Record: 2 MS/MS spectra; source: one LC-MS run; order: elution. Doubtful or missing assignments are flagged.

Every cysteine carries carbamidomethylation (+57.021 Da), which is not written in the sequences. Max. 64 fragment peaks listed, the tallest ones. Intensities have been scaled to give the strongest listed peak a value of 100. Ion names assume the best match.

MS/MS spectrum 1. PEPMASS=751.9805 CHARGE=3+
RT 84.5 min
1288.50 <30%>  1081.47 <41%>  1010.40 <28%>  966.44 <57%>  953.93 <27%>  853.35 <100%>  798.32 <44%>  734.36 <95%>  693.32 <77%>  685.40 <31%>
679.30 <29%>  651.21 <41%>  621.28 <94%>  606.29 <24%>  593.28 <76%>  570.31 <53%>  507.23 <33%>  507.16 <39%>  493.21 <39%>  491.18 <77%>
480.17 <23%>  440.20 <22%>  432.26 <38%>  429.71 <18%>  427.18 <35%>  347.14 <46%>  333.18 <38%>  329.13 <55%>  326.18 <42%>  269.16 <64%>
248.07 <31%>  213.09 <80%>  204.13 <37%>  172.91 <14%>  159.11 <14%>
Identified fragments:
204.13 y2
507.23 y4
606.29 y5
693.32 y6
853.35 y7
427.18 y7++
966.44 y8
1081.47 y9
798.32 b6
1010.40 b8
1288.50 b10
621.28 b5-NH3
329.13 internal CSV-H2O
347.14 internal CSV
491.18 internal PDYD
Best candidate: YKCSVCPDYDLCSVCE(+14.02)GK - 0.85; else none of these - 0.15
Intensity explained: 49%; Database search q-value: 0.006; Protein: Sequestosome-1 (SQSTM1, Q13501)

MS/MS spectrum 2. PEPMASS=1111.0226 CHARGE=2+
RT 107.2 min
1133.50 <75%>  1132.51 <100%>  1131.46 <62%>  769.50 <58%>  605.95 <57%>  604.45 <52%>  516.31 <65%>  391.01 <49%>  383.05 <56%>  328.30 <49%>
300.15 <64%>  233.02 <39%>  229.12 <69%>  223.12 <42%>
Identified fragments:
516.31 y4
1132.51 y9
229.12 b2
300.15 b3
Best candidate: DIALGM(+15.99)QTEIEEQDDILDR picked at isotope +1 - 0.60; else none of these - 0.40

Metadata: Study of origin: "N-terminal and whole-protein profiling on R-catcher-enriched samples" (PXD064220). Derived from Homo sapiens. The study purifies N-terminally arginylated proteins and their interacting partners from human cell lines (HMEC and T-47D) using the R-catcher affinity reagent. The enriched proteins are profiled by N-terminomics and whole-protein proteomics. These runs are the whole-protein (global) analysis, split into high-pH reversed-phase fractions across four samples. Conditions of this sample: material: cell line lysate, R-catcher-enriched proteins; treatment: R-catcher pull-down (N-terminal arginylation binder); extract: whole-protein tryptic digest, high-pH RPLC fractionated; fraction: high-pH fraction 01. The digestion used trypsin. Instrument: Q Exactive (fragmentation by HCD).